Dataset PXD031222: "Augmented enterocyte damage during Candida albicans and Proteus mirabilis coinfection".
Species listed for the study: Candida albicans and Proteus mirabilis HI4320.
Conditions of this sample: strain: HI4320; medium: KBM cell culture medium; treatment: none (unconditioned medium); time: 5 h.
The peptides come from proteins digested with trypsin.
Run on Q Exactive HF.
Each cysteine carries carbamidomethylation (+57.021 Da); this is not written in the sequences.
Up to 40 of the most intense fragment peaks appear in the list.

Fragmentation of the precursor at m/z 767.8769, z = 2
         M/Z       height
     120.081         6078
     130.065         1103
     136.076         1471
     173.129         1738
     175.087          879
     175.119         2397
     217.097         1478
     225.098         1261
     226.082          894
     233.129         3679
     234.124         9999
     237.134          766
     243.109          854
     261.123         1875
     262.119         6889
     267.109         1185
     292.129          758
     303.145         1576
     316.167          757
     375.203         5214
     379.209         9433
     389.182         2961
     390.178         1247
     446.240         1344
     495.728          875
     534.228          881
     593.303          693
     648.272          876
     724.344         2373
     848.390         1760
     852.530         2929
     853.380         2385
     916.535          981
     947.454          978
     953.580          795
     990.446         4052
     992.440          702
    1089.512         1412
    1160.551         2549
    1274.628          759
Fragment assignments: 175.119 (y1 +R), 379.209 (y3 +GF), 593.303 (y5 +VD), 724.344 (y6 +M), 853.380 (y7 +E), 990.446 (y8 +H), 495.728 (y8++), 1089.512 (y9 +V), 1160.551 (y10 +A), 262.119 (b2 +NF), 375.203 (b3 +I), 446.240 (b4 +A), 234.124 (a2), 237.134 (int. VH), 267.109 (int. HE), 120.081 (immonium F)
Peptide: NFIAVHEMVDGFR (very strong)
Formula: C69H103N19O19S | Precursor error: -0.4 ppm | Explained intensity: 63% | Backbone bonds with an ion: 9 of 12 | Source protein: DNA protection during starvation protein (dps, B4ESX1) | Protein positions: 58-70 | Residues whose order the peaks leave open: N1-F2, V9-D10, G11-F12